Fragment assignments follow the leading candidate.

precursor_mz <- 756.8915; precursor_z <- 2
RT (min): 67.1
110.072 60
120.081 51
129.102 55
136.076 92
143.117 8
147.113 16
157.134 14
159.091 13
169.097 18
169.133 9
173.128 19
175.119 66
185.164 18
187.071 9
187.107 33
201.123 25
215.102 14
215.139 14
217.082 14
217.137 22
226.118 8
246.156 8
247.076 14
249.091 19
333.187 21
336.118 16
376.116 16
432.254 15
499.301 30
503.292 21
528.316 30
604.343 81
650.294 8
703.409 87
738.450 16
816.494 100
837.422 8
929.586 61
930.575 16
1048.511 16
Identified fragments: 136.08 -> imm Y, 169.10 -> VS-18 internal, 173.13 -> VT-28 internal, 175.12 -> y1, 187.11 -> VS internal, 201.12 -> VT internal, 217.08 -> DT internal, 246.16 -> y2, 249.09 -> TM[Oxidation] internal, 333.19 -> y3, 336.12 -> b3, 432.25 -> y4, 503.29 -> y5, 604.34 -> y6, 703.41 -> y7, 816.49 -> y8, 929.59 -> y9
Best candidate: YGDTM[Oxidation]LLVTAVSAR [high, 99%]
Precursor mass error: +2.0 ppm
Share of listed intensity explained: 60%
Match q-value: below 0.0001
Protein's organism: Myxococcus xanthus
Observed mass: 1511.768 Da
Order not shown by the fragments: Y1-D3, T4-M5

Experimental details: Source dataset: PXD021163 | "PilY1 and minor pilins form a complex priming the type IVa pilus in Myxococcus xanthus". The sample originates from Myxococcus xanthus DK 1622. Sample conditions: strain: DK1622 derivative. The protein sample was treated with trypsin for digestion. These spectra were measured on Q Exactive.